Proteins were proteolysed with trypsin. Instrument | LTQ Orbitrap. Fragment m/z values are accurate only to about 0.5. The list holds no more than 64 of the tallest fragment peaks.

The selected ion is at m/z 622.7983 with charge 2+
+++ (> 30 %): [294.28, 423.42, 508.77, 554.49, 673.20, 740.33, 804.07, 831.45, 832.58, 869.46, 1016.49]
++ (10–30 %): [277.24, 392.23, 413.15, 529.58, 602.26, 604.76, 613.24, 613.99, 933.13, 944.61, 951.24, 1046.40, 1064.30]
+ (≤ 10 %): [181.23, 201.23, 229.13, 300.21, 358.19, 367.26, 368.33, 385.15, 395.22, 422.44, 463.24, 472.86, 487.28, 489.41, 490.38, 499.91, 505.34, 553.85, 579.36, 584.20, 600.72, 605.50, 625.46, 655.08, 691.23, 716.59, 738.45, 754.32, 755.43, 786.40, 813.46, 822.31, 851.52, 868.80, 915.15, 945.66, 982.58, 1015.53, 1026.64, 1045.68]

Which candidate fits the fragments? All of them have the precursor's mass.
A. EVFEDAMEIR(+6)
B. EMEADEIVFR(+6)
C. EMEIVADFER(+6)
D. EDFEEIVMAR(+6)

A fits best.

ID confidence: confident
Matched peaks: 181.23 y(1), 201.23 a(2), 229.13 b(2), 277.24 y(2)-NH3, 294.28 y(2), 358.19 b(3)-H2O, 423.42 y(3), 487.28 b(4)-H2O, 499.91 y(8)-H2O^2, 505.34 b(4), 508.77 y(8)^2, 554.49 y(4), 602.26 b(5)-H2O, 613.99 prec-H2O^2, 625.46 y(5), 691.23 b(6), 740.33 y(6), 822.31 b(7), 851.52 y(7)-H2O, 869.46 y(7), 951.24 b(8), 1016.49 y(8), 1046.40 b(9)-H2O, 1064.30 b(9)